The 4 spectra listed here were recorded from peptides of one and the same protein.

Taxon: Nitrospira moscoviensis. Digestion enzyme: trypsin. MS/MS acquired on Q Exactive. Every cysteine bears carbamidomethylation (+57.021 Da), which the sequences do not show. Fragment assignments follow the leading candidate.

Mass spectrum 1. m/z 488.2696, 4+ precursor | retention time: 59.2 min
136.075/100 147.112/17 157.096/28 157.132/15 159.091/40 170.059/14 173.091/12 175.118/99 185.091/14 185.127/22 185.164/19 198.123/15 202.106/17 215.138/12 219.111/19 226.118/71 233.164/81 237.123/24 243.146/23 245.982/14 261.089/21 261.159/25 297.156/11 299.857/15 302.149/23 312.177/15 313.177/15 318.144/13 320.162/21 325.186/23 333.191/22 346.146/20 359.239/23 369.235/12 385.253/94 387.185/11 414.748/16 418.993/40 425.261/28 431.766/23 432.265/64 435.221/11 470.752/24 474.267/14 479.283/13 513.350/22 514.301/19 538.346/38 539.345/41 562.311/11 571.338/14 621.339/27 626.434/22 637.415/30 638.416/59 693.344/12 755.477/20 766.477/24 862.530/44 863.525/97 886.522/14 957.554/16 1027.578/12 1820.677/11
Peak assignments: y1 = 175.118; y3 = 385.253; y4 = 513.350; y5 = 626.434; y6 = 755.477; y7 = 886.522; y8 = 957.554; y8^2 = 479.283; y10^2 = 571.338; b2 = 185.091; y6-H2O^2 = 369.235; a2 = 157.096; PQV internal = 325.186
Assignment: SPQVM[+15.9949]HLALAMELKPLR - 99%

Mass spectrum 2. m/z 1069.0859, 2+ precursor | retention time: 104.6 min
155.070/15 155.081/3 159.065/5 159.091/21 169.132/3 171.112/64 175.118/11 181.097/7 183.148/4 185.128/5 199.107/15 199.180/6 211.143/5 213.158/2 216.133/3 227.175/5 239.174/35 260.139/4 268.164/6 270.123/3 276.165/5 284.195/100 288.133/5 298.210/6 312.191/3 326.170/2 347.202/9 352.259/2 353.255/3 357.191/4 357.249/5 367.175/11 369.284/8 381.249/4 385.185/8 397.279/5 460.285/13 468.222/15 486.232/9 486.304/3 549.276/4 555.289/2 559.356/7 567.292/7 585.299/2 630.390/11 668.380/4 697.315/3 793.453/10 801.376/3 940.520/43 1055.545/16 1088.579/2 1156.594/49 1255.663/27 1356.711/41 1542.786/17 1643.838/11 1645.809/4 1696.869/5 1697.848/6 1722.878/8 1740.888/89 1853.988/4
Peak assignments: y1 = 175.118; y2 = 276.165; y3 = 347.202; y4 = 460.285; y5 = 559.356; y6 = 630.390; y7 = 793.453; y8 = 940.520; y9 = 1055.545; y10 = 1156.594; y11 = 1255.663; y12 = 1356.711; y13 = 1542.786; y14 = 1643.838; y15 = 1740.888; b2 = 171.112; b3 = 284.195; b4 = 397.279; y15-H2O = 1722.878; a4 = 369.284; PT-H2O internal = 181.097; LP-CO internal = 183.148; AI internal = 185.128; PT internal = 199.107; IL-CO internal = 199.180; LP internal = 211.143; VL internal = 213.158; IL internal = 227.175; TW-CO internal = 260.139; TW-H2O internal = 270.123; TW internal = 288.133; AIL internal = 298.210; LPT internal = 312.191; PTW-H2O internal = 367.175; PTW internal = 385.185; PTWT internal = 486.232; PTWTV internal = 585.299; immonium W = 159.091
Assignment: VAILPTWTVTDFYAVLATR - 99%

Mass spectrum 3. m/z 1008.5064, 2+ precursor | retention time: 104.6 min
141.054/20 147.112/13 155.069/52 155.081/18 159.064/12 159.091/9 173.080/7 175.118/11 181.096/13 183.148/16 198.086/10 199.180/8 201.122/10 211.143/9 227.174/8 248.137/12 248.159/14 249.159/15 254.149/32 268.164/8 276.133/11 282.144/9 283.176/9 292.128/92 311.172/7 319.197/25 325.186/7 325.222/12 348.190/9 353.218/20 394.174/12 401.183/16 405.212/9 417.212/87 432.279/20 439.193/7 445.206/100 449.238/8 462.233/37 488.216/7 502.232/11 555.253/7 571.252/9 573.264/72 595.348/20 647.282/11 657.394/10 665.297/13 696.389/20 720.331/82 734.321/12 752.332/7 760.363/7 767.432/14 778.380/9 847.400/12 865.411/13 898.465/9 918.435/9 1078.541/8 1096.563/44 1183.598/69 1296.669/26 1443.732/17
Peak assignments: y1 = 147.112; y2 = 248.159; y3 = 319.197; y4 = 432.279; y5 = 595.348; y6 = 696.389; y7 = 767.432; y8 = 898.465; y10 = 1096.563; y11 = 1183.598; y12 = 1296.669; b3 = 282.144; b4 = 445.206; b5 = 573.264; b6 = 720.331; b5-H2O = 555.253; a3 = 254.149; a4 = 417.212; IS internal = 201.122; QF-CO internal = 248.137; QF internal = 276.133; YQ internal = 292.128; FIS internal = 348.190; PTMA internal = 401.183; LYQ internal = 405.212; YQF internal = 439.193; ATYL internal = 449.238; GLYQ internal = 462.233; PTMAT internal = 502.232; PTMATY internal = 665.297
Assignment: [-17.0265]-QGLYQFISPTMATYLATK - 99%

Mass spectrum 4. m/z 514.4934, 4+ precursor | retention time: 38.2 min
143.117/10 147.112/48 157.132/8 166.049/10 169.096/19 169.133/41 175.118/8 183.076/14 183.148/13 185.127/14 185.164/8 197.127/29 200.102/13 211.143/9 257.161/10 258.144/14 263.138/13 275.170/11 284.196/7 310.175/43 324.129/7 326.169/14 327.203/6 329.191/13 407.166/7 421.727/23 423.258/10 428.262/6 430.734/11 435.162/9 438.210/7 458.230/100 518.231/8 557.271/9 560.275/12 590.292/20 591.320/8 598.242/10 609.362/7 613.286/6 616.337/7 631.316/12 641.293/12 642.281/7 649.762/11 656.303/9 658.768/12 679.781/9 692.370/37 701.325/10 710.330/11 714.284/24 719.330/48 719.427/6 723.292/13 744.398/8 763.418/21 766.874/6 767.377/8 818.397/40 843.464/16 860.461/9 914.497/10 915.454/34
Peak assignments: y1 = 147.112; y2 = 310.175; y3 = 423.258; y5 = 609.362; y11^2 = 710.330; y12^2 = 766.874; y13^3 = 557.271; b2 = 200.102; y11-H2O^2 = 701.325; b2-NH3 = 183.076; y12^2+i = 767.377
Assignment: AQEGHITRDDCYSVLYK - 99%
Apparently also in the isolation window: IAVLAGDGVGR, charge 2, m/z 514.30; its peaks: y1 = 175.118; b2 = 185.127; b3 = 284.196; y6 = 560.275; y7 = 631.316; y8 = 744.398; y9 = 843.464; y10 = 914.497

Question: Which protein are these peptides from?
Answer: PIN domain-containing protein (NITMOv2_3173, A0A0K2GG26).

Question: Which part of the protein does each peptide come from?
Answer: VAILPTWTVTDFYAVLATR (34-52), AQEGHITRDDCYSVLYK (53-69), QGLYQFISPTMATYLATK (76-93), SPQVMHLALAMELKPLR (104-120).

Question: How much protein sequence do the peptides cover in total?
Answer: The covered part amounts to 71 of 147 residues (48%).